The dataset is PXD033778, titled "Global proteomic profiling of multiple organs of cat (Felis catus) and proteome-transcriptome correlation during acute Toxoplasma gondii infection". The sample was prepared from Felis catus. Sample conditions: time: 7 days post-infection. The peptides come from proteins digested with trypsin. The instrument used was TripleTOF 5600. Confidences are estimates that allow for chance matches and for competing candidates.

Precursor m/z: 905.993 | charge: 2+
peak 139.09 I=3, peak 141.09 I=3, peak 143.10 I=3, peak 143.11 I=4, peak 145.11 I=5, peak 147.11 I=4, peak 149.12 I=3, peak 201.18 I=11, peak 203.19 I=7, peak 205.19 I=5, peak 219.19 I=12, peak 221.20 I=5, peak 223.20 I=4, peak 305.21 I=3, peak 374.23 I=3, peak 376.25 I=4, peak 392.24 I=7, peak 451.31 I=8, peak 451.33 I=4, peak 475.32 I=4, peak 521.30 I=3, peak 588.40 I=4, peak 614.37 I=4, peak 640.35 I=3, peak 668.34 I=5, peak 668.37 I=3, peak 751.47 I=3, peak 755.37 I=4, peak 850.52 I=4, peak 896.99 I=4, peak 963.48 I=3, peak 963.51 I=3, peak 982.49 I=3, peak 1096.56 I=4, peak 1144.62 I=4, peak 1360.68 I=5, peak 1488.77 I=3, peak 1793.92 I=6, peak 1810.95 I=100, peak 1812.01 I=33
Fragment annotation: 392.24 b1, 451.31 y1, 521.30 b2-H2O, 614.37 y2, 640.35 a3, 668.34 b3, 755.37 b4, 896.99 precursor-H2O^2, 982.49 b6, 1096.56 b7, 1360.68 b9, 1810.95 precursor
Best candidate: (itraq8)-SFESNLNTYK(itraq8)
Probability correct: 0.90
Intensity explained: 50%
Backbone bonds with an ion: 7 of 9
Taxon: Felis catus
Neutral mass: 1809.971 Da